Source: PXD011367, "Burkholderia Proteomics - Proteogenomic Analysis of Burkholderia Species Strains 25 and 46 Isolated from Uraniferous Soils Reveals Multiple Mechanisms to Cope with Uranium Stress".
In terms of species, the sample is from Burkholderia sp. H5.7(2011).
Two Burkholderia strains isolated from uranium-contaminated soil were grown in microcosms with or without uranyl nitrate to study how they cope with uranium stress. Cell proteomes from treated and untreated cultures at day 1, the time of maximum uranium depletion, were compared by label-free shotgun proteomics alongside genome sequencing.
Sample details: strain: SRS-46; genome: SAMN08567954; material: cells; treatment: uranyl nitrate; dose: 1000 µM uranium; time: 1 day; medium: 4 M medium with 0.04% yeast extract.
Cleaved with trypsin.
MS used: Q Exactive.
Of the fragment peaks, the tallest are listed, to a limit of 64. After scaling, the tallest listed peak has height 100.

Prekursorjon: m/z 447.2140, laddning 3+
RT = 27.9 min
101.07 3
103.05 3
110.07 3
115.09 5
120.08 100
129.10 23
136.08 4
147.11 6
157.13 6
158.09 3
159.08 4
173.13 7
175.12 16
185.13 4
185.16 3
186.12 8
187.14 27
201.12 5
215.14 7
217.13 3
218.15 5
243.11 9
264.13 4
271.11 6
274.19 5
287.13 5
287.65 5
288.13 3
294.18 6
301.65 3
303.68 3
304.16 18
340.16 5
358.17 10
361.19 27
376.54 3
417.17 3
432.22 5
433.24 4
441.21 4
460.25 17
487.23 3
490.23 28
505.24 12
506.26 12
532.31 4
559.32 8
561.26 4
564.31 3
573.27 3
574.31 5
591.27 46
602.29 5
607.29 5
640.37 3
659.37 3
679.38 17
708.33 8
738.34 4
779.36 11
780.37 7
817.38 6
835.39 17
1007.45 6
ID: FGKD[Carbamidomethyl]PFTGEER [uncertain]; else [Carbamidomethyl]-FGKDPFTGEER [outside chance]
Same sequence; the site is what is uncertain.
Peak identities (top candidate): {"120.08": "F immonium", "591.27": "y5", "490.23": "y4", "304.16": "y2", "835.39": "y7", "175.12": "y1", "505.24": "b4", "358.17": "internal-GKD[Carbamidomethyl]", "186.12": "internal-GK", "817.38": "y7-H2O", "1007.45": "y8", "287.13": "y2-NH3", "602.29": "b5", "159.08": "internal-TG", "738.34": "y6", "441.21": "precursor-H2O^3", "158.09": "y1-NH3", "301.65": "b5^2", "487.23": "b4-H2O", "573.27": "y5-H2O", "417.17": "internal-D[Carbamidomethyl]PF"}